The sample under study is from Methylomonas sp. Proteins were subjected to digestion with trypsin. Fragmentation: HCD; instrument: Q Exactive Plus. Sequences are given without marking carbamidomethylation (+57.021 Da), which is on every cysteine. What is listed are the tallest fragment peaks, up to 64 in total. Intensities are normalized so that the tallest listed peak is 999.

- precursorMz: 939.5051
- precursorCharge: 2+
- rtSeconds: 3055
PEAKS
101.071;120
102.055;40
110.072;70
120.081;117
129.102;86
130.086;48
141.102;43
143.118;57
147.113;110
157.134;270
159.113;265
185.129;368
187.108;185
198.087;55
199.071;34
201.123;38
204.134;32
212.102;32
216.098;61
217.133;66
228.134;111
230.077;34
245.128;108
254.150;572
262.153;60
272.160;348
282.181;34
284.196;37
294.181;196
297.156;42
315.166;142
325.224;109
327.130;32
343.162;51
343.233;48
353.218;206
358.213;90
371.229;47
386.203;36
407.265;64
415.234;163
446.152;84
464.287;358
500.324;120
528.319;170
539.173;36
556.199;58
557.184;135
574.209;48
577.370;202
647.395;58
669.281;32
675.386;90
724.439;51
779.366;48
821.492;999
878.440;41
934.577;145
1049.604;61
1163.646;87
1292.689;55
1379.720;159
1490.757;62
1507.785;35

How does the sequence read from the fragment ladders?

The neutral mass is 1876.996 Da for the 2+ precursor at m/z 939.5051.

y ions: C-terminus first, starting mass water plus a proton (19.018):
y1 147.113: +128.095 = K
y2 294.181: +147.068 = F
y3 407.265: +113.084 = L/I
y4 464.287: +57.022 = G
y5 577.370: +113.083 = L/I
y6 724.439: +147.069 = F
y7 821.492: +97.053 = P
y8 934.577: +113.085 = L/I
y9 1049.604: +115.027 = D
y10 1163.646: +114.042 = N
y11 1292.689: +129.043 = E
y12 1379.720: +87.031 = S
y13 1507.785: +128.065 = Q
Mass difference, last y ion to MH+: 370.22 = a gap of unknown composition

b-ion ladder, read starting at the N-terminus, from a single proton (1.007):
b2 185.129: +184.122 = maybe A + L/I; order not shown
b3 272.160: +87.031 = S
b4 371.229: +99.069 = V

Sequence with mass gaps: <184.122>SVQSENDLPFLGLFK. L stands for leucine or isoleucine, which have the same mass.

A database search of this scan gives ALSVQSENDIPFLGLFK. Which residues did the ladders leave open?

184.122 Da is AL, whose residues add up to 184.121.
Peptide mass: 1876.993 Da (calculated).

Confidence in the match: confident
Fragment annotation: 147.113 is y1, 294.181 is y2, 407.265 is y3, 464.287 is y4, 577.370 is y5, 724.439 is y6, 821.492 is y7, 934.577 is y8, 1049.604 is y9, 1163.646 is y10, 1292.689 is y11, 1379.720 is y12, 1507.785 is y13, 185.129 is b2, 272.160 is b3, 371.229 is b4, 129.102 is y1-H2O, 130.086 is y1-NH3, 1490.757 is y13-NH3, 254.150 is b3-H2O, 353.218 is b4-H2O, 157.134 is a2, 343.233 is a4, 159.113 is internal SV-CO, 187.108 is internal SV, 198.087 is internal QS-H2O, 201.123 is internal LS, 216.098 is internal QS, 217.133 is internal PF-CO, 228.134 is internal VQ, 230.077 is internal ND, 245.128 is internal PF, 284.196 is internal LGL, 297.156 is internal SVQ-H2O, 315.166 is internal SVQ, 343.162 is internal NDI, 358.213 is internal IPF, 415.234 is internal PFLG, 446.152 is internal SEND, 528.319 is internal PFLGL, 675.386 is internal PFLGLF, 101.071 is immonium Q, 102.055 is immonium E, 120.081 is immonium F